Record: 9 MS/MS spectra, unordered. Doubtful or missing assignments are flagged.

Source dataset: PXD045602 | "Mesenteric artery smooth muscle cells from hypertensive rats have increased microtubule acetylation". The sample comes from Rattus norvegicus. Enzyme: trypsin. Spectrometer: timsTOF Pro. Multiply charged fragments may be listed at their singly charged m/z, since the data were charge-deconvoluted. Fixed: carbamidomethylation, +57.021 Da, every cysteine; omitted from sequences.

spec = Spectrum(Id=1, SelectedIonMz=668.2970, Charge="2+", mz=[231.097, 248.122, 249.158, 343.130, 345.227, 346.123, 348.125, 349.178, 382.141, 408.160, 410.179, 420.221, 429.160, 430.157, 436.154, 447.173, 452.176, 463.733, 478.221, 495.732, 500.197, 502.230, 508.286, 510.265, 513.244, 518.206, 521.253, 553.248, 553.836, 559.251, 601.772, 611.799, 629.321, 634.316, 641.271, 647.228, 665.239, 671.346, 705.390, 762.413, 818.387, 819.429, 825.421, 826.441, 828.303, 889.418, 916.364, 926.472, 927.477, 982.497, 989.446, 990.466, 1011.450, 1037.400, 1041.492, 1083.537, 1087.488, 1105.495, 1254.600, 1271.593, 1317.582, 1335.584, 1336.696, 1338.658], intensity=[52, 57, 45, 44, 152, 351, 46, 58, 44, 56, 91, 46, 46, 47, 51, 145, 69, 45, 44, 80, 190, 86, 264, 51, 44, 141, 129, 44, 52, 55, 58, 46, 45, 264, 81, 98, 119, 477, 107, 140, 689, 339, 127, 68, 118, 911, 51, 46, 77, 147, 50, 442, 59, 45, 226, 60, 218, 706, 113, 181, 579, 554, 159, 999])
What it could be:
1. TEDTATIYM[Oxidation]M[Oxidation]K, probability 35%
2. TEDTTAIYM[Oxidation]M[Oxidation]K, probability 30%
These differ by one swap of neighbours.
Labelled peaks under the best match: y(6) (818.39), y(7) +A (889.42), y(8) +T (990.47), y(8)^2 (495.73), y(9) +D (1105.50), y(9)^2 (553.25), b(2) +TE (231.10), b(3) +D (346.12), b(4) +T (447.17), b(5) +A (518.21), y(7)-CH4SO (825.42), y(8)-CH4SO (926.47), y(8)-CH4SO^2 (463.73), y(9)-CH4SO (1041.49), y(9)-H2O (1087.49), y(9)-CH4SO^2 (521.25), b(4)-H2O (429.16), b(5)-H2O (500.20), p (1335.58)

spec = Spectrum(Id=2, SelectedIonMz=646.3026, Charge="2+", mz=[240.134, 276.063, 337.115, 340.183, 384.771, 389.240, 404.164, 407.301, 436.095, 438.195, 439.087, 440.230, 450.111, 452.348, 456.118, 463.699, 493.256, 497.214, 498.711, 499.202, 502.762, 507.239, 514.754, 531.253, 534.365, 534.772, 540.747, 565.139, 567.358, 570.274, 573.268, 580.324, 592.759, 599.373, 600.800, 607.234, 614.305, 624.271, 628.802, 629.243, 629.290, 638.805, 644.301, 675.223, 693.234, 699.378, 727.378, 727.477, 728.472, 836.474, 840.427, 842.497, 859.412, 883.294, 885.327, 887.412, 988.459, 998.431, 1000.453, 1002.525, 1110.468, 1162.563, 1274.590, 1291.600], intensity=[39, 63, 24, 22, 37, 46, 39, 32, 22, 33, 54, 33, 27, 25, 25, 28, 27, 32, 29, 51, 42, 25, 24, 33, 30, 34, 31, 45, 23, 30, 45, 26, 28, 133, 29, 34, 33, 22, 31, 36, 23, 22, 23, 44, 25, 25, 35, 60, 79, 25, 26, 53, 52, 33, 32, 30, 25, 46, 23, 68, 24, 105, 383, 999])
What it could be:
1. ECCDKPLLEK, probability 99%
PTMs: only the fixed ones | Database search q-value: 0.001 | Source protein: Albumin (ALB, P02769)
Labelled peaks: y(3) +LEK (389.24), y(5) +PL (599.37), y(6) +K (727.48), y(7) +D (842.50), y(8) +C (1002.53), y(9) +C (1162.56), b(3) +ECC (450.11), b(4) +D (565.14), b(5) +K (693.23), y(8)-NH3^2 (493.26), y(9)-NH3^2 (573.27), b(5)-H2O (675.22), p (1291.60)

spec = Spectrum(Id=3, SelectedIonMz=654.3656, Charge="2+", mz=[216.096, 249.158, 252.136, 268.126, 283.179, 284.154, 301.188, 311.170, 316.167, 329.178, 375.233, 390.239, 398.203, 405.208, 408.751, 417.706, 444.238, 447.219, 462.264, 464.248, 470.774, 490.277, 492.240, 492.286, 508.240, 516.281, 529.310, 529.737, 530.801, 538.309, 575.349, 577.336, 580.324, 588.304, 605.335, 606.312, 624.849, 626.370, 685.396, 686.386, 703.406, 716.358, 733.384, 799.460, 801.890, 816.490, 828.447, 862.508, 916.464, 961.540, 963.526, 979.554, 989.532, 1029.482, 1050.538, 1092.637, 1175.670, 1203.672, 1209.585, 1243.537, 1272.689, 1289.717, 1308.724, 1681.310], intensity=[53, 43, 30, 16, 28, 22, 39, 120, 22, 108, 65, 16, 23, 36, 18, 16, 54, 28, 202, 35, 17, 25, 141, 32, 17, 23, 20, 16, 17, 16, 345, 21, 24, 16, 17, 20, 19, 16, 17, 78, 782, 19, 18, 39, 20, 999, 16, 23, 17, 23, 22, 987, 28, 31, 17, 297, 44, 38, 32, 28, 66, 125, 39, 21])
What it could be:
1. NTLYLQLSSLR, probability 99%
PTMs: none | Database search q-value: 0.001 | Source protein: Immunoglobulin V-set domain-containing protein (A0ABK0M0U9)
Labelled peaks: y(3) +SLR (375.23), y(4) +S (462.26), y(5) +L (575.35), y(6) +Q (703.41), y(7) +L (816.49), y(7)^2 (408.75), y(8) +Y (979.55), y(8)^2 (490.28), y(9) +L (1092.64), b(2) +NT (216.10), b(3) +L (329.18), b(4) +Y (492.24), b(6) +LQ (733.38), y(6)-H2O (685.40), y(6)-NH3 (686.39), y(7)-NH3 (799.46), y(8)-H2O (961.54), y(9)-NH3^2 (538.31), y(10)-H2O (1175.67), b(3)-H2O (311.17), b(5)-NH3 (588.30), b(6)-NH3 (716.36), b(8)-NH3 (916.46), a(3) (301.19), a(4) (464.25), LYL internal (390.24), YLQ internal (405.21)

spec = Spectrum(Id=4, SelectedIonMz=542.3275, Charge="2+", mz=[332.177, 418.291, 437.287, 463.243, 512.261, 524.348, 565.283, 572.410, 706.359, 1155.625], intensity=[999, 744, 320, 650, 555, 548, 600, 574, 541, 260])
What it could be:
1. AGHFVRRLK, probability 60%
Labelled peaks: y(4) (572.41), b(5) (512.26)

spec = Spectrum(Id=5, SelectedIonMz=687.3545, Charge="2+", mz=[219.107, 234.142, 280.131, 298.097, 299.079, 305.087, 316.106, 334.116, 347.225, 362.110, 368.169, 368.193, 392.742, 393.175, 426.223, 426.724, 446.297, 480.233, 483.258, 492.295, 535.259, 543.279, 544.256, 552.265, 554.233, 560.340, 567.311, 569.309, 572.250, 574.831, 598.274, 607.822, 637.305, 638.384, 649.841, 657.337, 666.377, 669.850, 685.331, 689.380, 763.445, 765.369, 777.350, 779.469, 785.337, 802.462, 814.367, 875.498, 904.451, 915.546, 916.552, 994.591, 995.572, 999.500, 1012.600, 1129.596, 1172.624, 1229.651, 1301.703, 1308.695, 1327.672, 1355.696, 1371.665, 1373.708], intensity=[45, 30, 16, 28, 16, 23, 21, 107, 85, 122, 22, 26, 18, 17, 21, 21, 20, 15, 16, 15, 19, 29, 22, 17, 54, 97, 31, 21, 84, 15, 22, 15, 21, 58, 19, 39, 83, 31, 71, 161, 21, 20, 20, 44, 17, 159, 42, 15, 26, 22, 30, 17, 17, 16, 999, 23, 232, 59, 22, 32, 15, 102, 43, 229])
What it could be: no peptide assigned

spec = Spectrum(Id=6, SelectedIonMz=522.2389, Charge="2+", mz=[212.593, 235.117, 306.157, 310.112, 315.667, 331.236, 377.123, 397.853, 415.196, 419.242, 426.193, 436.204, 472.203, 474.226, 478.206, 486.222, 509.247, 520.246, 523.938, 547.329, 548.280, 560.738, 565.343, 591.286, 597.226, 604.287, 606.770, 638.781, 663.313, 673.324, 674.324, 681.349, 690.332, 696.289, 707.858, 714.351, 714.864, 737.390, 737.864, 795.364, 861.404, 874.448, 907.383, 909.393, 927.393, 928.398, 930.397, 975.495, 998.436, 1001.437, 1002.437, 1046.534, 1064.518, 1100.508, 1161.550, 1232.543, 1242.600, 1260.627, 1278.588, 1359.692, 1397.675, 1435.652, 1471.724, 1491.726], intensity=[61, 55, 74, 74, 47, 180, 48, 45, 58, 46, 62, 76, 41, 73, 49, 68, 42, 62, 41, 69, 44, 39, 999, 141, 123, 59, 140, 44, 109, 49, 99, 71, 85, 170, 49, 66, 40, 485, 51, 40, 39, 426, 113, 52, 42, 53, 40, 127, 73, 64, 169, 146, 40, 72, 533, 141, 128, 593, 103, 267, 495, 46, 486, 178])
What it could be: no confident match

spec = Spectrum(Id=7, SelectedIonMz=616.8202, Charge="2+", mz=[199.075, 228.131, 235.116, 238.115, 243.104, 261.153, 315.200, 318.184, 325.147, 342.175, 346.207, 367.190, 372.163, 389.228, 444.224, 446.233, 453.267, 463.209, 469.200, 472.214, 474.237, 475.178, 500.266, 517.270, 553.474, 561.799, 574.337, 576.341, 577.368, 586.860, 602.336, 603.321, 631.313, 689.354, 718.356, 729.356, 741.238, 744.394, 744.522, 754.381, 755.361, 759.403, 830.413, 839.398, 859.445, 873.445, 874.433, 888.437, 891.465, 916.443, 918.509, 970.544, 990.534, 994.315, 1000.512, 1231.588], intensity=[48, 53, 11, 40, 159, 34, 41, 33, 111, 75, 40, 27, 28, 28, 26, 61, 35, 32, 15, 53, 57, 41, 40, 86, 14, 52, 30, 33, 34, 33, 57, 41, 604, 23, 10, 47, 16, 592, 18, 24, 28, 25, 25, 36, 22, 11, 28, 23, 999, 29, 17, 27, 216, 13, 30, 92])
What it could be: unassigned

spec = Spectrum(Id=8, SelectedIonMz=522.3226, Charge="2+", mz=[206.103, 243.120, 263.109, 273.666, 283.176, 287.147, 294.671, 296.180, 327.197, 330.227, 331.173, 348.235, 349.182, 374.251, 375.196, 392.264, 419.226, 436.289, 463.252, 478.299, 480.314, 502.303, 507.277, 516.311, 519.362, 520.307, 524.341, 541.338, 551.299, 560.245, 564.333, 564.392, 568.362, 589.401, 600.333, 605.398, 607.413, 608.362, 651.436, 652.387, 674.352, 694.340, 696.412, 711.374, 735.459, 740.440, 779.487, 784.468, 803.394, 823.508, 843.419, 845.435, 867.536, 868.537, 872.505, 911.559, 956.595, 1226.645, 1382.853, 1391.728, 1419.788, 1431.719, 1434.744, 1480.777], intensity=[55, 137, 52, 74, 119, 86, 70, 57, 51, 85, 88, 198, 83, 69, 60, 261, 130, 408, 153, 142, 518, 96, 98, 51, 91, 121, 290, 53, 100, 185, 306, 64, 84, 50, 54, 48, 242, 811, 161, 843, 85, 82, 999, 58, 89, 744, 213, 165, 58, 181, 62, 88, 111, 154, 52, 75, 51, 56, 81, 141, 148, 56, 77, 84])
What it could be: no peptide assigned

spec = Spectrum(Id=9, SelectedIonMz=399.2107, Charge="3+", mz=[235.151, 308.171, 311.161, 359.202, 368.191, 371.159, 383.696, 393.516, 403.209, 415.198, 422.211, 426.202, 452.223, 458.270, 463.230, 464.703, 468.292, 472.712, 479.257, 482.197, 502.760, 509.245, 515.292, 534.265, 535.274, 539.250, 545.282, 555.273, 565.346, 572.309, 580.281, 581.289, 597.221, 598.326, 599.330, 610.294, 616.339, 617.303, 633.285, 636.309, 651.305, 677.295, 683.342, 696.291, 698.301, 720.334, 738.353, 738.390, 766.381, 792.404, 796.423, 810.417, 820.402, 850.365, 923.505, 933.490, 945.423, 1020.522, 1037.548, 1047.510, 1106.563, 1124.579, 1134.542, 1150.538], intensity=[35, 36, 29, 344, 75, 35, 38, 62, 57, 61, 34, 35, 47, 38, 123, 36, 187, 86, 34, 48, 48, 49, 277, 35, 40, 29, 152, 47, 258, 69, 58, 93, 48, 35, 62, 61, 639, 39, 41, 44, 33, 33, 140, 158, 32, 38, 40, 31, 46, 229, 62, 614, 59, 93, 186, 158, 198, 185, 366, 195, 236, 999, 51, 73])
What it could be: not identified